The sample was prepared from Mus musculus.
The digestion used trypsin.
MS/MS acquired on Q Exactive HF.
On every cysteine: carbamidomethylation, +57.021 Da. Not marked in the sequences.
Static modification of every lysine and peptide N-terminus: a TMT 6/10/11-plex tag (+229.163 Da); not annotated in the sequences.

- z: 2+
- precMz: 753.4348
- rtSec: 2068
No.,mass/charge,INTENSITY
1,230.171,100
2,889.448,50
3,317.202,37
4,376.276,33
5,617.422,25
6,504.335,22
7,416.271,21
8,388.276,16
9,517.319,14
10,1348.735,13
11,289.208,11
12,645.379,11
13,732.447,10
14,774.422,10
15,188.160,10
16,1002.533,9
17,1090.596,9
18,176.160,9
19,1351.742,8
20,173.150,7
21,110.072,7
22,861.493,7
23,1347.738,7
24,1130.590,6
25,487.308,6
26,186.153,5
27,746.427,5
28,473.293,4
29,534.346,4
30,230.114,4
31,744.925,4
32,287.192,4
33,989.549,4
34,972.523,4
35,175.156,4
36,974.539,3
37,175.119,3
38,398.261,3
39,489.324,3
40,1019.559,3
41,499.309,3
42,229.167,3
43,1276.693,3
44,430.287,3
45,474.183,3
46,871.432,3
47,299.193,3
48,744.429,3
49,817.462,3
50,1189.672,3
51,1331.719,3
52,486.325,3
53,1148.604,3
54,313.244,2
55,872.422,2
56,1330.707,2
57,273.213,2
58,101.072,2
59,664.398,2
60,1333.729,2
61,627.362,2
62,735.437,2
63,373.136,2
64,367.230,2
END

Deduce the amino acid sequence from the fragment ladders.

The precursor is at m/z 753.4348, its charge is 2+, and its neutral mass is 1504.855 Da.

y series from the C-terminal end, starting value H2O + H+ (19.018):
y1 376.276: +357.258 = K(+229.16)
y2 504.335: +128.059 = Q
y3 617.422: +113.087 = L/I
y4 732.447: +115.025 = D
y5 861.493: +129.046 = E
y6 989.549: +128.056 = Q
y7 1090.596: +101.047 = T
y8 1189.672: +99.076 = V
Interval from the last y ion to the full peptide (MH+): 316.19 = S with the terminal +229.16

b series, N-terminal residue first, counted from a proton (1.007):
b1 317.202: +316.195 = S with the terminal +229.16
b2 416.271: +99.069 = V
b3 517.319: +101.048 = T
b4 645.379: +128.060 = Q
b5 774.422: +129.043 = E
b6 889.448: +115.026 = D
b7 1002.533: +113.085 = L/I
b8 1130.590: +128.057 = Q
Beyond the last b ion, up to the whole peptide (MH+, less water): 357.26 = K(+229.16)

So the match is SVTQEDIQK, and its mass works out to 1504.850 Da. The masses do not tell L from I, so that choice is not read from the ladders.

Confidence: 99%
Assignments: 101.072 -> immonium Q, 230.114 -> internal-TQ, 230.171 -> intact tag, 289.208 -> a1, 317.202 -> b1, 373.136 -> internal-QED, 376.276 -> y1, 388.276 -> a2, 398.261 -> b2-H2O, 416.271 -> b2, 474.183 -> internal-TQED, 486.325 -> y2-H2O, 487.308 -> y2-NH3, 489.324 -> a3, 499.309 -> b3-H2O, 504.335 -> y2, 517.319 -> b3, 617.422 -> y3, 627.362 -> b4-H2O, 645.379 -> b4, 732.447 -> y4, 744.429 -> prec-H2O²⁺, 744.925 -> prec-NH3²⁺, 746.427 -> a5, 774.422 -> b5, 861.493 -> y5, 871.432 -> b6-H2O, 872.422 -> b6-NH3, 889.448 -> b6, 972.523 -> y6-NH3, 974.539 -> a7, 989.549 -> y6, 1002.533 -> b7, 1090.596 -> y7, 1130.590 -> b8, 1189.672 -> y8